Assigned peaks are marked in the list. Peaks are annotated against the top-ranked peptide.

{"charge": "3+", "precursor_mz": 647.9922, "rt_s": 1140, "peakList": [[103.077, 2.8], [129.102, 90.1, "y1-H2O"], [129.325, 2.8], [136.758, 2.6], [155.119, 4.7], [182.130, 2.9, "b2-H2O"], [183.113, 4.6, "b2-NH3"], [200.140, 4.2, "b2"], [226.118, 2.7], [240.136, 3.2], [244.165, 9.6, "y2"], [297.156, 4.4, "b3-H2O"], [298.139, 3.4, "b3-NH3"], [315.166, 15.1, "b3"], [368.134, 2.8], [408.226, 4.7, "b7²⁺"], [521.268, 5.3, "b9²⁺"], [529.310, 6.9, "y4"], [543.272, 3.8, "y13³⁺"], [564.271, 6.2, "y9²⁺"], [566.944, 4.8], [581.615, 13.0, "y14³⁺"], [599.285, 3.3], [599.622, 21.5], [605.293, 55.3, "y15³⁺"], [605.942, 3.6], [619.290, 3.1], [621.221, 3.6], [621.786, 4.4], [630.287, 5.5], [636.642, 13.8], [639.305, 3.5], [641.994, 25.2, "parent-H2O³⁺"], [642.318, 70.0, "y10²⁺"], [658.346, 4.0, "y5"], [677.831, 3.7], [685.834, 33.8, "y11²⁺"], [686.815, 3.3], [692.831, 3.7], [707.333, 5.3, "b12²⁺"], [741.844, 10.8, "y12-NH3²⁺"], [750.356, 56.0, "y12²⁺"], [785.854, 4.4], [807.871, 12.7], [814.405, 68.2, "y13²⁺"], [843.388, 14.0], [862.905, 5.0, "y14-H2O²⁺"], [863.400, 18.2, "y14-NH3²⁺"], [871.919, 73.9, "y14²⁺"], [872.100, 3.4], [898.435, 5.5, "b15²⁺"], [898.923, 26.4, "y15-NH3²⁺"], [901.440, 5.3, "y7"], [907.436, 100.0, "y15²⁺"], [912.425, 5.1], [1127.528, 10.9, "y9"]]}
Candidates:
* KADKESRPENEEERPK (confident)
Theoretical neutral mass: 1940.9552 Da | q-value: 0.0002 | Source protein: Protein XRP2 (RP2, O75695) | Position in protein: 10-25 | Stretches of unproven order: P8-E9, N10-E11, E13-R14

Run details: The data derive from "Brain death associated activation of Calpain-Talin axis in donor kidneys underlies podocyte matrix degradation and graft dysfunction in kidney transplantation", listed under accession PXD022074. This one is from Homo sapiens. Recorded for this sample: run type: fraction series; material: kidney cortex biopsy, pooled; fraction: gel slice 16. Peptides were generated by digestion with trypsin. Source instrument: Q Exactive HF.